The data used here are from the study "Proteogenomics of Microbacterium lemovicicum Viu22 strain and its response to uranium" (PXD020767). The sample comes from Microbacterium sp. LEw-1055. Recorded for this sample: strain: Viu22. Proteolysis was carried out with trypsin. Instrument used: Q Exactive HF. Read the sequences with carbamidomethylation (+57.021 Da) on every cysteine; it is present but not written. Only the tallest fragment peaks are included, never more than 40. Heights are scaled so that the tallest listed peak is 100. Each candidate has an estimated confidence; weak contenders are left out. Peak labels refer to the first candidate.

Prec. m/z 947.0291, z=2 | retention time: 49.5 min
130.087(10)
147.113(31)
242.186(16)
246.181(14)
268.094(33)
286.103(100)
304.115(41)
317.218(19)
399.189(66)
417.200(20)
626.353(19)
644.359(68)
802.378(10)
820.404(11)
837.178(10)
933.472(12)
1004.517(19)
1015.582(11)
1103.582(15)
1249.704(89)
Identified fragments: 147.113 y1, 246.181 y2, 317.218 y3, 1015.582 y10, 1249.704 y12, 304.115 b3, 417.200 b4, 644.359 b6, 130.087 y1-NH3, 286.103 b3-H2O, 399.189 b4-H2O, 626.353 b6-H2O, 242.186 LK internal
Ranking:
1) DTSLKVPHGEQGTIIAVK (confidence 90%)
Chemical formula: C83H141N23O27
Monoisotopic mass: 1892.0367 Da
Error: +3.7 ppm
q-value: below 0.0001
Precursor neutral mass: 1892.044 Da
Residues whose order the peaks leave open: D1-S3, K5-V6, P7-H8, G9-I15